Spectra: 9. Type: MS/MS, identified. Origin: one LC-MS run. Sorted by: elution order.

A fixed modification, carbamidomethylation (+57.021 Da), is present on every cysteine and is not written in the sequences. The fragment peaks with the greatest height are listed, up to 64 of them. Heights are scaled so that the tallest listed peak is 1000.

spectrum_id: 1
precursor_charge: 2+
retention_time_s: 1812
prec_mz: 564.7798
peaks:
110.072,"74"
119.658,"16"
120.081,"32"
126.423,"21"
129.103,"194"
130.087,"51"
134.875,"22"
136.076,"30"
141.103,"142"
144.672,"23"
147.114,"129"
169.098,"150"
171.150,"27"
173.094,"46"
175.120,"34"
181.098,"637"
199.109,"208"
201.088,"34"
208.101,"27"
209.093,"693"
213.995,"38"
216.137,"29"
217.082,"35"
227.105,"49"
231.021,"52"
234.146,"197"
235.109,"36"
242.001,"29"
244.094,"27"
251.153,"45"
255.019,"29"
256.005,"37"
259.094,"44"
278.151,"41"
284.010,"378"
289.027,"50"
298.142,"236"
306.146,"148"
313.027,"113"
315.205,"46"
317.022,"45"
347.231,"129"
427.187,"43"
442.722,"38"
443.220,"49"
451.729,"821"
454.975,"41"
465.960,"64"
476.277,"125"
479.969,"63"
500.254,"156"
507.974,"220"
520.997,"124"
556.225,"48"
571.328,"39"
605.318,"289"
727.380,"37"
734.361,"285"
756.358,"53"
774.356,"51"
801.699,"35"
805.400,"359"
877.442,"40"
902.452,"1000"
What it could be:
1. EPPAEEELSK 0.99
Monoisotopic mass: 1127.5346 Da
Labelled peaks:
mz,ion
129.10,y1-H2O
130.09,y1-NH3
141.10,int. PA-CO
147.11,y1
169.10,int. PA
173.09,int. AE-CO
199.11,a2
201.09,int. AE
209.09,b2-H2O
216.14,y2-H2O
227.11,b2
234.15,y2
259.09,int. EE
298.14,int. PAE
306.15,b3-H2O
347.23,y3
427.19,int. PAEE
442.72,y8-H2O^2+
443.22,y8-NH3^2+
451.73,y8^2+
476.28,y4
500.25,y9^2+
556.23,int. PAEEE
605.32,y5
734.36,y6
805.40,y7
902.45,y8

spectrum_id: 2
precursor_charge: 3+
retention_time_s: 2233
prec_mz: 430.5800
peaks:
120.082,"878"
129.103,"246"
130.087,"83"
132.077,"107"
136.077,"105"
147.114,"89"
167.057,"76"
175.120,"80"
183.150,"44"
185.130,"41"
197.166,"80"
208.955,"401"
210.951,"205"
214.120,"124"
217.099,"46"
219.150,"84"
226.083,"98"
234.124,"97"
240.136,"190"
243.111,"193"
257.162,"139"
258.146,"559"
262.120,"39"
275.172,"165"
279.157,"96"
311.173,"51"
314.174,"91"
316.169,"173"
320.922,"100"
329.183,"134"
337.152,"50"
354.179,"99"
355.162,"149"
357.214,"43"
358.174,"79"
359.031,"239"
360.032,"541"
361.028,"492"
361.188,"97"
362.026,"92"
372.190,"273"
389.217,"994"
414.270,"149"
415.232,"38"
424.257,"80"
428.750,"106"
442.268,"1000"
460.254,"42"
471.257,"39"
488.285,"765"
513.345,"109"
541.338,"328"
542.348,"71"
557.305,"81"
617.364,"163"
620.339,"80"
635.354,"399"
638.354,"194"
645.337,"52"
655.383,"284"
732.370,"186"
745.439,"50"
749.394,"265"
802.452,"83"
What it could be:
1. KEAIVNFVNQK 0.99
Monoisotopic mass: 1288.7139 Da
Labelled peaks:
mz,ion
120.08,imm. F
129.10,y1-H2O
130.09,y1-NH3
147.11,y1
185.13,int. AI
214.12,int. VN
234.12,int. NF-CO
240.14,b2-H2O
243.11,int. NQ
257.16,y2-H2O
258.15,b2
262.12,int. NF
275.17,y2
311.17,b3-H2O
314.17,int. EAI
329.18,b3
361.19,int. VNF
372.19,y3-NH3
389.22,y3
414.27,a4
424.26,b4-H2O
442.27,b4
471.26,y4-NH3
488.29,y4
513.35,a5
541.34,b5
635.35,y5
638.35,b6-NH3
655.38,b6
732.37,y6-NH3
749.39,y6
802.45,b7

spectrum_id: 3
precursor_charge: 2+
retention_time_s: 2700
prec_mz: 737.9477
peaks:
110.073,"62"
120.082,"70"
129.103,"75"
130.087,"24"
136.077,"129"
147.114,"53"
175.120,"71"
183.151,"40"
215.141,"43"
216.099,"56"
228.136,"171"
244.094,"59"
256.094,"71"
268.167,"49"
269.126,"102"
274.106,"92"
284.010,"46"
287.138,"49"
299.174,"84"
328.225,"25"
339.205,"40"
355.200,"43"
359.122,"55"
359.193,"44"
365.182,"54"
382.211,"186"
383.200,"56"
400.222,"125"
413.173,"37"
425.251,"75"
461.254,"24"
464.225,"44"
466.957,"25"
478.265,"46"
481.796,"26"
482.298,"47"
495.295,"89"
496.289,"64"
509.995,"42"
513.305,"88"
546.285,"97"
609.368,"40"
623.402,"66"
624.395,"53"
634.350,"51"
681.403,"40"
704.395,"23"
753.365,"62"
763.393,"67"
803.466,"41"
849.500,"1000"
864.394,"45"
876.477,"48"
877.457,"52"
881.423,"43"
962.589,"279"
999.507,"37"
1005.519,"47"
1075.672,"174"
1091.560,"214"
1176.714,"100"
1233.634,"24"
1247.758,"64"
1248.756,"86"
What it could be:
1. INATLLPEHIVVR 0.99
Monoisotopic mass: 1473.8667 Da
Labelled peaks:
mz,ion
110.07,imm. H
175.12,y1
215.14,int. TL
228.14,b2
269.13,int. NAT-H2O
287.14,int. NAT
299.17,b3
328.23,int. TLL
382.21,b4-H2O
383.20,b4-NH3
400.22,b4
425.25,y7^2+
481.80,y8^2+
495.30,b5-H2O
513.31,b5
609.37,b6-NH3
623.40,y5
681.40,y12^2+
849.50,y7
962.59,y8
1075.67,y9
1176.71,y10
1247.76,y11
1248.76,y11 isotope

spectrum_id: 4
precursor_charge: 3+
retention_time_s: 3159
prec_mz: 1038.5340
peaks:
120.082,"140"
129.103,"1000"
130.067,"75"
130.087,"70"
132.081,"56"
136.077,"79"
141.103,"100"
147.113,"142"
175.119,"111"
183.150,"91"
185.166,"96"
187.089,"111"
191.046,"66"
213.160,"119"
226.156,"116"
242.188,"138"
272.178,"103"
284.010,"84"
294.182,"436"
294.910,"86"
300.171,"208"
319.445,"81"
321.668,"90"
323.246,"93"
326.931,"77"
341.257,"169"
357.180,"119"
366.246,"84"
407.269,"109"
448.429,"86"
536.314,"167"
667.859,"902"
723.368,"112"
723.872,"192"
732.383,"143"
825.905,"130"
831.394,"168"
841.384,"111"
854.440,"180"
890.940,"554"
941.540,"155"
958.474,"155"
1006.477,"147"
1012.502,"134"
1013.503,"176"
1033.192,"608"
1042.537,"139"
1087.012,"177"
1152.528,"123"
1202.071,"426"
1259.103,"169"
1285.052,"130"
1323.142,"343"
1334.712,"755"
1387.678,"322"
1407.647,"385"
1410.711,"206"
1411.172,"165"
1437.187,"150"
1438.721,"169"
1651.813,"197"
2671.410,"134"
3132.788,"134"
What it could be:
1. KLVEQLTEYSTDKDEPPKDVFDELFK 0.90
Monoisotopic mass: 3112.5492 Da
Labelled peaks:
mz,ion
120.08,imm. F
129.10,y1-H2O
130.09,y1-NH3
136.08,imm. Y
147.11,y1
185.17,int. LV-CO
213.16,int. LV
226.16,int. PK
242.19,b2
294.18,y2
323.25,b3-H2O
341.26,b3
357.18,int. VEQ
407.27,y3
536.31,y4
667.86,y11^2+
723.37,y12-H2O^2+
723.87,y12-NH3^2+
732.38,y12^2+
825.91,b14^2+
941.54,b8
1012.50,y8
1042.54,b18-H2O^2+
1087.01,y18^2+
1202.07,y20^2+
1334.71,y11
1410.71,b24^2+

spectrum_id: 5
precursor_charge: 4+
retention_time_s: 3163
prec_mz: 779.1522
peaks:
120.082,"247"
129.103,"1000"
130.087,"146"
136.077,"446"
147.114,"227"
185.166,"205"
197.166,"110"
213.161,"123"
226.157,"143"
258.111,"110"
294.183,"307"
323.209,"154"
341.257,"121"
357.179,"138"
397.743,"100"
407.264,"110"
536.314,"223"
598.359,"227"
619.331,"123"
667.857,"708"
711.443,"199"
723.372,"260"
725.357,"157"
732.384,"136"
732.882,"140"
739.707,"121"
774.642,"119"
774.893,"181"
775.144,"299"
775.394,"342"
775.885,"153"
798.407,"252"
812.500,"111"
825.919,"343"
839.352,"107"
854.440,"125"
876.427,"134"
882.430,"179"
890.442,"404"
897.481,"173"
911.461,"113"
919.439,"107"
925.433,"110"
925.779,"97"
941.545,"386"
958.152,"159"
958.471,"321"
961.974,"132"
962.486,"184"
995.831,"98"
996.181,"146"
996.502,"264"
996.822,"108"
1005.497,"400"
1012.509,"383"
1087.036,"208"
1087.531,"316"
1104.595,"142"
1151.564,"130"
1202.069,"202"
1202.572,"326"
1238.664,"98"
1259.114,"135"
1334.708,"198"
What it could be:
1. KLVEQLTEYSTDKDEPPKDVFDELFK 0.99
Monoisotopic mass: 3112.5492 Da
Labelled peaks:
mz,ion
120.08,imm. F
129.10,y1-H2O
130.09,y1-NH3
136.08,imm. Y
147.11,y1
185.17,int. LV-CO
213.16,int. LV
226.16,int. PK
258.11,int. EQ
294.18,y2
323.21,int. PPK
341.26,b3
357.18,int. VEQ
397.74,b7-H2O^2+
407.26,y3
536.31,y4
598.36,b5
619.33,y10^2+
667.86,y11^2+
711.44,b6
723.37,y12-H2O^2+
732.38,y12^2+
732.88,y12^2+ isotope
739.71,b19^3+
774.64,prec-H2O^4+
774.89,prec-NH3^4+
775.14,prec-NH3^4+ isotope
775.39,prec-NH3^4+ 2nd isotope
798.41,y6
812.50,b7
825.92,b14^2+
890.44,b15^2+
897.48,y7
911.46,y15^2+
941.55,b8
958.15,y24^3+
961.97,y16^2+
995.83,y25^3+
996.50,y17-H2O^2+
1005.50,y17^2+
1012.51,y8
1087.04,y18^2+
1087.53,y18^2+ isotope
1104.60,b9
1151.56,y19^2+
1202.07,y20^2+
1202.57,y20^2+ isotope
1334.71,y11

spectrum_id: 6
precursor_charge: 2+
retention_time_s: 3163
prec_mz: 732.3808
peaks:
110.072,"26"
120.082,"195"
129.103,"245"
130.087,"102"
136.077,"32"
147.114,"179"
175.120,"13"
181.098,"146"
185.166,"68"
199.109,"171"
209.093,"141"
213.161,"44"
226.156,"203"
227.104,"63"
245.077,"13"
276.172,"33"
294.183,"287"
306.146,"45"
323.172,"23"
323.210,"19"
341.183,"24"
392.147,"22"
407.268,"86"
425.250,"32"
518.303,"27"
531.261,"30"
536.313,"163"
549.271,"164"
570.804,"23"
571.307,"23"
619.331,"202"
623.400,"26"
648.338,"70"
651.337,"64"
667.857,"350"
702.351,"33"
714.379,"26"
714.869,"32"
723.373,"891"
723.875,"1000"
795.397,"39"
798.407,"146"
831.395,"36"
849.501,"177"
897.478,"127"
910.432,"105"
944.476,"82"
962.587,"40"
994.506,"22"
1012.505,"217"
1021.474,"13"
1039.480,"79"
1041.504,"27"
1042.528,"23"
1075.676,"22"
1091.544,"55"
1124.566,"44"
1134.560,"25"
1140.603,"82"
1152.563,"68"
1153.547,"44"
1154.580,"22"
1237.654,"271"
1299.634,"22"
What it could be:
1. EPPKDVFDELFK 0.99
Monoisotopic mass: 1462.7344 Da
Labelled peaks:
mz,ion
120.08,imm. F
129.10,y1-H2O
130.09,y1-NH3
147.11,y1
199.11,a2
209.09,b2-H2O
226.16,int. PK
227.10,b2
245.08,int. DE
276.17,y2-H2O
294.18,y2
306.15,b3-H2O
323.21,int. PPK
341.18,int. PKD
392.15,int. FDE
407.27,y3
518.30,y4-H2O
536.31,y4
549.27,b5-H2O
570.80,y9^2+
571.31,y9^2+ isotope
619.33,y10^2+
648.34,b6-H2O
651.34,y5
667.86,y11^2+
702.35,int. PKDVFD
723.37,prec-H2O^2+
723.88,prec-H2O^2+ isotope
798.41,y6
897.48,y7
910.43,b8-H2O
1012.51,y8
1039.48,b9-H2O
1140.60,y9
1152.56,b10-H2O
1153.55,b10-NH3
1237.65,y10
1299.63,b11-H2O

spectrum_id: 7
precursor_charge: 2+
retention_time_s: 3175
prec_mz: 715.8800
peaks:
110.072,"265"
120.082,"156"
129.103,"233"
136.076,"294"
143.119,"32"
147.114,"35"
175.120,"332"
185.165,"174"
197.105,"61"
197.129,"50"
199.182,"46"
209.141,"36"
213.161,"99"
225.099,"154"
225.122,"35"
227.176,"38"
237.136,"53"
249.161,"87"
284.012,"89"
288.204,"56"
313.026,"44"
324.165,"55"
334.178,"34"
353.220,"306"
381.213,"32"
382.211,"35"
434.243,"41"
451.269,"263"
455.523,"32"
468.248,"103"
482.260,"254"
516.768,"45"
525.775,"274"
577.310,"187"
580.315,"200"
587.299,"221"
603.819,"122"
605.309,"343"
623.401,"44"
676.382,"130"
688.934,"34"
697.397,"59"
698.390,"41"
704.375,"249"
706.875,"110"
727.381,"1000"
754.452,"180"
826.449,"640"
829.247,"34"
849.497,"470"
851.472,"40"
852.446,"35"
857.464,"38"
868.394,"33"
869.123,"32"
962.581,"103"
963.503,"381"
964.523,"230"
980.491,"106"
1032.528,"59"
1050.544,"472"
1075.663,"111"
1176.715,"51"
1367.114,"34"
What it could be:
1. [-17.0265]-QLGVSHVFEYIR 0.99
Monoisotopic mass: 1429.7354 Da
Labelled peaks:
mz,ion
110.07,imm. H
120.08,imm. F
136.08,imm. Y
175.12,y1
197.11,int. SH-CO
197.13,a2
209.14,int. HV-CO
225.10,int. SH
225.12,b2
237.14,int. HV
288.20,y2
353.22,a4
381.21,b4
434.24,y3-NH3
451.27,y3
468.25,b5
482.26,y7^2+
516.77,y8-H2O^2+
525.78,y8^2+
577.31,a6
580.32,y4
587.30,b6-H2O
603.82,y10^2+
605.31,b6
676.38,a7
704.38,b7
706.88,prec-H2O^2+
727.38,y5
826.45,y6
963.50,y7
980.49,b9
1032.53,y8-H2O
1050.54,y8

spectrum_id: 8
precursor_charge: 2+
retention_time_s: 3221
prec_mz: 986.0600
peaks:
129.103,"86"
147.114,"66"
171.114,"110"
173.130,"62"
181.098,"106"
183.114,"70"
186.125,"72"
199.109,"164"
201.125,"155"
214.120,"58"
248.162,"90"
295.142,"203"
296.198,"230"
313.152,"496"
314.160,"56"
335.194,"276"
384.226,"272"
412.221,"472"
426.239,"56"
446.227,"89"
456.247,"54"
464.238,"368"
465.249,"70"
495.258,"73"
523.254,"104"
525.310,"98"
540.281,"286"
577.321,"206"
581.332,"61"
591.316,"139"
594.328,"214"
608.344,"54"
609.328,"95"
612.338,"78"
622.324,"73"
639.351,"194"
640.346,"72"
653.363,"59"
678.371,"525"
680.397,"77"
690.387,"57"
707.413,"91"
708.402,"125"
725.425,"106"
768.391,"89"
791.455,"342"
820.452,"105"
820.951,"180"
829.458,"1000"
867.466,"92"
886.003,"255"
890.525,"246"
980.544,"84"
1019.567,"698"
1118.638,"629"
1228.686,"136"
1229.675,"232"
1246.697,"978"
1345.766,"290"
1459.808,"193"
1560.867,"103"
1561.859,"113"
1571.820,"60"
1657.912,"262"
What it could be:
1. LSLPTNVQVEVITIESTK 0.99
Monoisotopic mass: 1970.0936 Da
Labelled peaks:
mz,ion
129.10,y1-H2O
147.11,y1
171.11,int. PT-CO
173.13,a2
181.10,int. PT-H2O
183.11,b2-H2O
186.13,int. NV-CO
199.11,int. PT
201.13,b2
214.12,int. NV
248.16,y2
295.14,int. PTN-H2O
296.20,b3-H2O
313.15,int. PTN
335.19,y3
412.22,int. PTNV
426.24,int. LPTN
446.23,y4-H2O
456.25,int. VQVE
464.24,y4
540.28,int. PTNVQ
577.32,y5
608.34,b6-H2O
609.33,b6-NH3
639.35,int. PTNVQV
678.37,y6
707.41,b7-H2O
708.40,b7-NH3
725.43,b7
791.46,y7
820.45,y15-H2O^2+
820.95,y15-NH3^2+
829.46,y15^2+
886.00,y16^2+
890.53,y8
1019.57,y9
1118.64,y10
1228.69,y11-H2O
1229.68,y11-NH3
1246.70,y11
1345.77,y12
1459.81,y13
1560.87,y14
1561.86,y14 isotope
1657.91,y15

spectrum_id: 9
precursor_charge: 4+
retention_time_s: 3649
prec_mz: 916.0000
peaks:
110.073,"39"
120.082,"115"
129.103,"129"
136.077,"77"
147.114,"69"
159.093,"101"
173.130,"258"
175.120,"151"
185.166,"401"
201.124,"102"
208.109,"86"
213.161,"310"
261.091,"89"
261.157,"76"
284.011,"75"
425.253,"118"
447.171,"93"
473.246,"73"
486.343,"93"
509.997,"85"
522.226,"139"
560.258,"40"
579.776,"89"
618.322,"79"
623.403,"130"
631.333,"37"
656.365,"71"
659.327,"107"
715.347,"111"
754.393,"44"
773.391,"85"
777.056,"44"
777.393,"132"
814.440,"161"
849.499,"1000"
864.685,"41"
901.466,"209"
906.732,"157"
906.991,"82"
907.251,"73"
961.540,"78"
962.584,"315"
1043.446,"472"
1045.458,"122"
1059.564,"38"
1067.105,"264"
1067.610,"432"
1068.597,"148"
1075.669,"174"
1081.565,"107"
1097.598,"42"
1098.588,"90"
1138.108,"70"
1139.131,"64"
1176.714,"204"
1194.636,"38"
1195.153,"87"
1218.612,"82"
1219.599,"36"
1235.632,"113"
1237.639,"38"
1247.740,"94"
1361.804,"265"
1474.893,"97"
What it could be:
1. [+42.0106]-SRKDPKFEELQKVLMEWINATLLPEHIVVR 0.85
Monoisotopic mass: 3659.9862 Da
Labelled peaks:
mz,ion
110.07,imm. H
120.08,imm. F
159.09,imm. W
175.12,y1
425.25,y7^2+
447.17,int. MEW
473.25,int. VLME
486.34,y4
560.26,int. LMEW
623.40,y5
849.50,y7
962.58,y8
1067.11,y18^2+
1067.61,y18^2+ isotope
1075.67,y9
1176.71,y10
1361.80,y12
1474.89,y13

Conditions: Sample: Homo sapiens. Peptides were fragmented with HCD.